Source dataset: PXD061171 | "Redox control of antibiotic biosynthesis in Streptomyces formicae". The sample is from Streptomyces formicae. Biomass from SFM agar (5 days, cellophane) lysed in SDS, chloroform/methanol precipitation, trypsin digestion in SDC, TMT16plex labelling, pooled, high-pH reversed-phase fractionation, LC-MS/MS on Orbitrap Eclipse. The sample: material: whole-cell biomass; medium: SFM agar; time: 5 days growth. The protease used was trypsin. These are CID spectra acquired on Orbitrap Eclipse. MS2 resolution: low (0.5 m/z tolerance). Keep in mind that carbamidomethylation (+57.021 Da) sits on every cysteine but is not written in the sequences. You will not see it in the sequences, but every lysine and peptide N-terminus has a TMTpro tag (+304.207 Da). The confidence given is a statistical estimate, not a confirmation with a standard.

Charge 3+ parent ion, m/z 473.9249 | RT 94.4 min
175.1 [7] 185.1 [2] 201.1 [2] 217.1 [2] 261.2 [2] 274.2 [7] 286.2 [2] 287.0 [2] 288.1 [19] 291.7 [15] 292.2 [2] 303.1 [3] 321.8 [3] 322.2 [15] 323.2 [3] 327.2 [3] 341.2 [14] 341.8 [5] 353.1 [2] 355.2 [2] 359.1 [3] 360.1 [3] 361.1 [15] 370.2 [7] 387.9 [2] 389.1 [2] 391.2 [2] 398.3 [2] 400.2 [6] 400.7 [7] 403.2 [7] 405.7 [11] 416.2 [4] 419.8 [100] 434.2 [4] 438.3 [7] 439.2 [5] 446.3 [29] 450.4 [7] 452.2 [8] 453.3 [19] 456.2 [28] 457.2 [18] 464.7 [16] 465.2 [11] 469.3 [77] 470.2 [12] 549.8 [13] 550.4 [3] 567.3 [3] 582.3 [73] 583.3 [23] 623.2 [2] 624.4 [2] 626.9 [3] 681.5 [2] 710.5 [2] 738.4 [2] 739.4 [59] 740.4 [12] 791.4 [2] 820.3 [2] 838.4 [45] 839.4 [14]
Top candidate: FDGDVLFFR
Match probability: 99%
Other possibilities: nothing close
Modified residues: only the fixed ones | Theoretical neutral mass: 1418.7519 Da | Precursor mass error: +0.7 ppm | Explained intensity: 64% | Backbone bonds with an ion: 6 of 8 | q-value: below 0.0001 | Protein match: Siderophore biosynthesis non-ribosomal peptide synthetase modules (KY5_3423, A0A291Q9R1) | Position in protein: 2350-2358 | Taxon: Streptomyces formicae
Ion assignments:
175.1 [7](y1+) 185.1 [2](none) 201.1 [2](none) 217.1 [2](none) 261.2 [2](none) 274.2 [7](none) 286.2 [2](none) 287.0 [2](none) 288.1 [19](none) 291.7 [15](y4++) 292.2 [2](none) 303.1 [3](none) 321.8 [3](none) 322.2 [15](y2+) 323.2 [3](none) 327.2 [3](none) 341.2 [14](y5++) 341.8 [5](none) 353.1 [2](none) 355.2 [2](none) 359.1 [3](none) 360.1 [3](none) 361.1 [15](b4-H2O++) 370.2 [7](b4++) 387.9 [2](none) 389.1 [2](none) 391.2 [2](none) 398.3 [2](none) 400.2 [6](none) 400.7 [7](none) 403.2 [7](none) 405.7 [11](none) 416.2 [4](none) 419.8 [100](b5++) 434.2 [4](none) 438.3 [7](none) 439.2 [5](none) 446.3 [29](none) 450.4 [7](none) 452.2 [8](none) 453.3 [19](none) 456.2 [28](none) 457.2 [18](none) 464.7 [16](none) 465.2 [11](none) 469.3 [77](y3+) 470.2 [12](y3+ isotope) 549.8 [13](b7++) 550.4 [3](none) 567.3 [3](b2+) 582.3 [73](y4+) 583.3 [23](y4+ isotope) 623.2 [2](none) 624.4 [2](none) 626.9 [3](none) 681.5 [2](y5+) 710.5 [2](none) 738.4 [2](none) 739.4 [59](b4+) 740.4 [12](b4+ isotope) 791.4 [2](none) 820.3 [2](none) 838.4 [45](b5+) 839.4 [14](b5+ isotope)